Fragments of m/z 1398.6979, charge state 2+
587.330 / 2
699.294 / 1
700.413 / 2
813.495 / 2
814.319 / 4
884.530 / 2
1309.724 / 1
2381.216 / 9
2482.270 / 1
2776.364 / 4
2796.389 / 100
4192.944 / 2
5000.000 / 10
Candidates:
1) GQETPGEDPFLTSQYVYALINGLQR, 0.90
Mods: none
Monoisotopic mass: 2795.3766 Da
Backbone bonds with an ion: 9 of 24
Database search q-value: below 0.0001
Precursor neutral mass: 2795.381 Da
Order not shown by the fragments: G1-E3, P5-E7, P9-Q14, Y15-Y17, N21-R25
Interpreted peaks: 587.330 -> y5, 699.294 -> b7, 700.413 -> y6, 813.495 -> y7, 814.319 -> b8, 884.530 -> y8, 1309.724 -> y11, 2381.216 -> y21, 2482.270 -> y22, 2796.389 -> precursor

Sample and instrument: Origin (species): Adineta vaga. Sample details: material: whole animal soluble protein extract. Cleaved with trypsin. The instrument was timsTOF Pro.